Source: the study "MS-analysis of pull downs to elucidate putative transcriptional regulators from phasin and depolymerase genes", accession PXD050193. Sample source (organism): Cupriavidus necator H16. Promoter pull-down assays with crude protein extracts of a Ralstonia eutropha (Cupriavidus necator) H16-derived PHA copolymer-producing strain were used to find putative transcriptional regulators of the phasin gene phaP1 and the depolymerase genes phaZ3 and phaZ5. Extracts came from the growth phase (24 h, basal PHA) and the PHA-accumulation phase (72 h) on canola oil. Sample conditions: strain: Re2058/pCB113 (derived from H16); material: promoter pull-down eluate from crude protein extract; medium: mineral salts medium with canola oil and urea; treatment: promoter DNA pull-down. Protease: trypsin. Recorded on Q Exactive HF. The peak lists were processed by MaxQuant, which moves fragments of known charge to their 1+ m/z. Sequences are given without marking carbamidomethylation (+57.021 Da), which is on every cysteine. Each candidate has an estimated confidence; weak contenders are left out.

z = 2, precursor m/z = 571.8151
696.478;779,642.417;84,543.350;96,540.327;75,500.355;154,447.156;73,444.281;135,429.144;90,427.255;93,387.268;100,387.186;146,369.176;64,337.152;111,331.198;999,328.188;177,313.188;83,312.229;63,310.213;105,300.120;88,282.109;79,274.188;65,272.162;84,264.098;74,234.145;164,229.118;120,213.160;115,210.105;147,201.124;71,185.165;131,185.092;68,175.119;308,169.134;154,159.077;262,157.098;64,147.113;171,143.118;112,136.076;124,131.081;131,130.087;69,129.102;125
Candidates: {"[Gln->pyro-Glu]-QSTM[Oxidation]PVLLVR": "secure, 99%"}
Modified residues: cyclisation to pyroglutamate on the N-terminus and oxidation on M4
Mass error: -0.8 ppm
Explained intensity: 30%
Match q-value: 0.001
Protein: Universal stress protein (H16_A3519, Q0K5Z3)
Protein's organism: Cupriavidus necator
Observed mass: 1141.616 Da
Order not shown by the fragments: Q1-T3, P5-V6
Peaks accounted for:
mz,ion
696.478,y6
175.119,y1
500.355,y4
310.213,int PVL
387.268,y3
429.144,b4-H2O
300.120,b3
282.109,b3-H2O
447.156,b4
274.188,y2